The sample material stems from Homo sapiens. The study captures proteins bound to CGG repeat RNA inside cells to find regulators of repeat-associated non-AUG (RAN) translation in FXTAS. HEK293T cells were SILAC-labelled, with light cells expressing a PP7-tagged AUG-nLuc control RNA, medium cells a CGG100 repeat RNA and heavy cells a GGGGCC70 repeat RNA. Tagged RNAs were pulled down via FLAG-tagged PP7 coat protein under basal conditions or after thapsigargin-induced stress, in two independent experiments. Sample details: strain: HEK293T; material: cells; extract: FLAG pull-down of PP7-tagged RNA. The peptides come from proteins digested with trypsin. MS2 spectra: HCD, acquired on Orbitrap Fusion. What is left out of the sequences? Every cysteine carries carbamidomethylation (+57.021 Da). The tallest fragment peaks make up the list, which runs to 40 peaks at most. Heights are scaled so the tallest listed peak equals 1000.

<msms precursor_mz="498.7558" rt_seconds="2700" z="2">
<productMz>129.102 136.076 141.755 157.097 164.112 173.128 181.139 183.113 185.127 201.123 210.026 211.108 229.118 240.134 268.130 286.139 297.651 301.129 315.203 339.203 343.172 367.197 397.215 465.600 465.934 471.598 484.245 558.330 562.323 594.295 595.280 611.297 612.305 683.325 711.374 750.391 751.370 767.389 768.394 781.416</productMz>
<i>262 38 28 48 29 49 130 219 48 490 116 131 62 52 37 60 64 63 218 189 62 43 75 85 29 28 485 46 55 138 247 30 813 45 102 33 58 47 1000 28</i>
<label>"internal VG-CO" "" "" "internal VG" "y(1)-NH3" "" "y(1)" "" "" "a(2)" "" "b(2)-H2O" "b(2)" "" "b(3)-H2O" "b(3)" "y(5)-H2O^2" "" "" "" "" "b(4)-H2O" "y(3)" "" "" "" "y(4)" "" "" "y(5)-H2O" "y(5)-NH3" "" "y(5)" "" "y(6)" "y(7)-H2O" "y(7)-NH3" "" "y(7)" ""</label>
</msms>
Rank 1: EVGVQSSER[Label:13C(6)], 0.99
Elemental formula: C33[13C]6H67N13O17
Mass error: -0.9 ppm
Intensity explained: 74%
Bond coverage: 6 of 8
Source protein: Nuclear speckle splicing regulatory protein 1 (NSRP1, Q9H0G5)
Location: 441-449
Species: Homo sapiens
Residues the ladder does not order: E1-V2, S7-E8